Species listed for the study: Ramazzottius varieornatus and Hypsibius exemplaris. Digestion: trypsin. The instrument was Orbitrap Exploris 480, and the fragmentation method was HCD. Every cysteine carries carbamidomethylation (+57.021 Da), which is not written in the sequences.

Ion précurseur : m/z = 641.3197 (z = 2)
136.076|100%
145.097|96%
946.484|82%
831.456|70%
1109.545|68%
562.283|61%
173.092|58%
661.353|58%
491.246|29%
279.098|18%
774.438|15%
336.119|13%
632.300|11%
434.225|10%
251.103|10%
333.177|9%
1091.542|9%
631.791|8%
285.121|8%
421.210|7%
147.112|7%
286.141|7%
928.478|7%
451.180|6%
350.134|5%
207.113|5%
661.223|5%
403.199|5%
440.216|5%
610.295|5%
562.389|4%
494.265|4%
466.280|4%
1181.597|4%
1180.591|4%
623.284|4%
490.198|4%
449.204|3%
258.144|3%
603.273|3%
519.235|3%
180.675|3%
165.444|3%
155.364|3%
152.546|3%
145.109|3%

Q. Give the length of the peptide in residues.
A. It contains 13 residues.

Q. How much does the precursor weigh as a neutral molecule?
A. 1280.625 Da; that is (m/z − 1.00728) times 2.

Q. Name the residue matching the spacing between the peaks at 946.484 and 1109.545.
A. Spacing 163.061 -> tyrosine (Y), residue mass 163.063.

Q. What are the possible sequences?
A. TAYDGLVAGTGEK
Conf.: secure
Lower-ranked matches: none in contention

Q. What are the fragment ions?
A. 147.112: y1, 333.177: y3, 434.225: y4, 491.246: y5, 562.283: y6, 661.353: y7, 774.438: y8, 831.456: y9, 946.484: y10, 1109.545: y11, 1180.591: y12, 173.092: b2, 451.180: b4, 258.144: y2-H2O, 928.478: y10-H2O, 1091.542: y11-H2O, 490.198: b5-H2O, 603.273: b6-H2O, 145.097: a2, 251.103: YD-CO internal, 279.098: YD internal, 286.141: DGL internal, 336.119: YDG internal, 350.134: AYD internal, 449.204: YDGL internal, 136.076: imm(Y), 1181.597: y12 isotope

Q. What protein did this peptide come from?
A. phosphoglycerate mutase (2,3-diphosphoglycerate-independent) (RvY_03753-1, A0A1D1UST7, Ramazzottius varieornatus), residues 204 to 216.

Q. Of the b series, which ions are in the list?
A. b2 and b4.

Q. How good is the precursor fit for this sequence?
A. The error is 0.0 ppm, given a calculated m/z of 641.3197.

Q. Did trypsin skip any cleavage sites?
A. None were missed.